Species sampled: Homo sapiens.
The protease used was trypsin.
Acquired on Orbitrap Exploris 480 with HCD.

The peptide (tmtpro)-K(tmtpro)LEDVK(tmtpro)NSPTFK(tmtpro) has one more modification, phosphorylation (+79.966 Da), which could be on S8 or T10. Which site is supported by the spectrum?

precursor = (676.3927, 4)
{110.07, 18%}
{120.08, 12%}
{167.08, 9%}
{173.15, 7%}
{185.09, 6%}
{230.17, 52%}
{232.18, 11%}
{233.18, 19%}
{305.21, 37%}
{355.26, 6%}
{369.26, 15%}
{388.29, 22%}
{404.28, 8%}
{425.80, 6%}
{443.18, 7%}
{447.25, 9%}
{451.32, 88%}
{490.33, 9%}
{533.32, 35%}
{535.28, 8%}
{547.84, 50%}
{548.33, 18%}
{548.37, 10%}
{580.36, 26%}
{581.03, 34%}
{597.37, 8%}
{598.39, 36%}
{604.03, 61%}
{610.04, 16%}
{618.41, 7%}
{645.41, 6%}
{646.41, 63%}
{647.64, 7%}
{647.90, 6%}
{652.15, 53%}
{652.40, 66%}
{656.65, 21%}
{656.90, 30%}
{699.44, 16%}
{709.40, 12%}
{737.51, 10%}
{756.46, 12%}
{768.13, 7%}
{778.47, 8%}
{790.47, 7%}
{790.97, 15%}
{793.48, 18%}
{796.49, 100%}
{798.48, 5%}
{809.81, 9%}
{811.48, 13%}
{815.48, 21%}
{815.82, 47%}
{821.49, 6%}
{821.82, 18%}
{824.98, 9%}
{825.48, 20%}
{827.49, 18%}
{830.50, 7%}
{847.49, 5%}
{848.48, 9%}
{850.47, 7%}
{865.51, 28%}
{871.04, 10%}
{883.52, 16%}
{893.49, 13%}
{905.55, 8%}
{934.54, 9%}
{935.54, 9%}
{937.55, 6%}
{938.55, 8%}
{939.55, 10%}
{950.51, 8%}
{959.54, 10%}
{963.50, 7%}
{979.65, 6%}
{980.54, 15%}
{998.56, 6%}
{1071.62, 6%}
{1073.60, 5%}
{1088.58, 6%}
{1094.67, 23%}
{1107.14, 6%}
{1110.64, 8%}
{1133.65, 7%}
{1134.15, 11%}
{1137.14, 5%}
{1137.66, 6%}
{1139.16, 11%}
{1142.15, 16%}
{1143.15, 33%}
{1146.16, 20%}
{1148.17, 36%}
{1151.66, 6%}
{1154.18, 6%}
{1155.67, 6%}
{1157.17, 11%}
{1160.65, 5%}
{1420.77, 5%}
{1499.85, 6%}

Ion(s) y3 at 699.44 and y4 at 796.49: match for S8, no match for T10. The position is S8, as in (tmtpro)-K(tmtpro)LEDVK(tmtpro)NS(ph)PTFK(tmtpro).

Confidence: high
Explained peaks:
| m/z | ion |
|---|---|
| 120.08 | Imm-F |
| 305.21 | cleaved tag |
| 369.26 | b1^2+ |
| 425.80 | b2^2+ |
| 451.32 | y1 |
| 490.33 | b3^2+ |
| 547.84 | b4^2+ |
| 597.37 | b5^2+ |
| 598.39 | y2 |
| 699.44 | y3 |
| 737.51 | b1 |
| 796.49 | y4 |
| 865.51 | y5-H3PO4 |
| 934.54 | y11-H3PO4^2+ |
| 963.50 | y5 |
| 979.65 | b3 |
| 1094.67 | b4 |